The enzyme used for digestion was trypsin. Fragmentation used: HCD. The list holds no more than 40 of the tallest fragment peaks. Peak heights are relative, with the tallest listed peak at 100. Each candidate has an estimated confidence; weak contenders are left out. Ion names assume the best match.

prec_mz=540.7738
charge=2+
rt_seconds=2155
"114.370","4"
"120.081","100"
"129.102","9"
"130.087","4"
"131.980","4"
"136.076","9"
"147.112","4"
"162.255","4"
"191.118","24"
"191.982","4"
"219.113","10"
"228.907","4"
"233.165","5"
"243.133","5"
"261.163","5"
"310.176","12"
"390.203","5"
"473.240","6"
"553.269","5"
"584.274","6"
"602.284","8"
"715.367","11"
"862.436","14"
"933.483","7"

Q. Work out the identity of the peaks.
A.
* 147.112 = y1
* 310.176 = y2
* 473.240 = y3
* 602.284 = y4
* 715.367 = y5
* 862.436 = y6
* 219.113 = b2
* 129.102 = y1-H2O
* 130.087 = y1-NH3
* 584.274 = y4-H2O
* 191.118 = a2
* 243.133 = int(IE)
* 390.203 = int(FIE)
* 553.269 = int(FIEY)
* 120.081 = immonium F
* 136.076 = immonium Y

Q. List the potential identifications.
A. FAFIEYYK 99%

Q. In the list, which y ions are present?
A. y1, y2, y3, y4, y5 and y6.